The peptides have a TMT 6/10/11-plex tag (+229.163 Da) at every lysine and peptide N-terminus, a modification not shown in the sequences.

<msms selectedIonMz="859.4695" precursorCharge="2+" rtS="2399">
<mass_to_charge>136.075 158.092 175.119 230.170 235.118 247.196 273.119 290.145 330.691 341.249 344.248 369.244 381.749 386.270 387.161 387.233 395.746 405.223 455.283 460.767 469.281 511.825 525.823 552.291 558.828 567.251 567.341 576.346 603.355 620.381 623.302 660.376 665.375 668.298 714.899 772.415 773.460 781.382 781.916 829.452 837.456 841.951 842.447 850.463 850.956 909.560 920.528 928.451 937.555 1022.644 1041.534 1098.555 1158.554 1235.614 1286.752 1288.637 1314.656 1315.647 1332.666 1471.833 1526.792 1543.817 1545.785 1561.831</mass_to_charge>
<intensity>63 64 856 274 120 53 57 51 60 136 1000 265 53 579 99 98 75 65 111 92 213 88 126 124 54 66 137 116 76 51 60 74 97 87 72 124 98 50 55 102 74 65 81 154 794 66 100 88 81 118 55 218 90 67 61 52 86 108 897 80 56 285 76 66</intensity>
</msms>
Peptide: RPHGLFITYNDR
How sure: high
Competing matches: none close
Modifications: only the fixed ones
Chemical formula: C75[13C]4H121N22[15N]O20
Intensity explained: 70%
Bond coverage: 10 of 11
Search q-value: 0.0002
Source protein: Malic enzyme (Men-b, E1JIZ4)
Residues: 157-168
Protein's organism: Drosophila melanogaster
Precursor neutral mass: 1716.924 Da
Order taken from the database: Y9-N10
Interpreted peaks:
mz,ion
136.075,imm. Y
158.092,y1-NH3
175.119,y1
230.170,tag ion
235.118,int PH
273.119,y2-NH3
290.145,y2
386.270,b1
387.161,y3-NH3
405.223,int PHGL
460.767,b6-NH3++
469.281,b6++
525.823,b7++
552.291,int PHGLF
567.251,y4
567.341,b8-H2O++
576.346,b8++
603.355,b3-NH3
620.381,b3
660.376,b4-NH3
665.375,int PHGLFI
668.298,y5
714.899,b10++
772.415,b11++
773.460,b5-NH3
781.382,y6
850.463,p-H2O++
850.956,p-NH3++
909.560,a6
920.528,b6-NH3
928.451,y7
937.555,b6
1041.534,y8
1098.555,y9
1235.614,y10
1314.656,y11-H2O
1315.647,y11-NH3
1332.666,y11
1526.792,b11-NH3
1543.817,b11

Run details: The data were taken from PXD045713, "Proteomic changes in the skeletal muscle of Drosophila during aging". This one is from Drosophila melanogaster. Recorded for this sample: run type: fraction series; strain: w1118; material: thorax (skeletal muscle), male; mixed conditions: age 1 week and 8 weeks; fraction: 2. Proteins were digested with trypsin. Spectra from Orbitrap Fusion, fragmentation method HCD.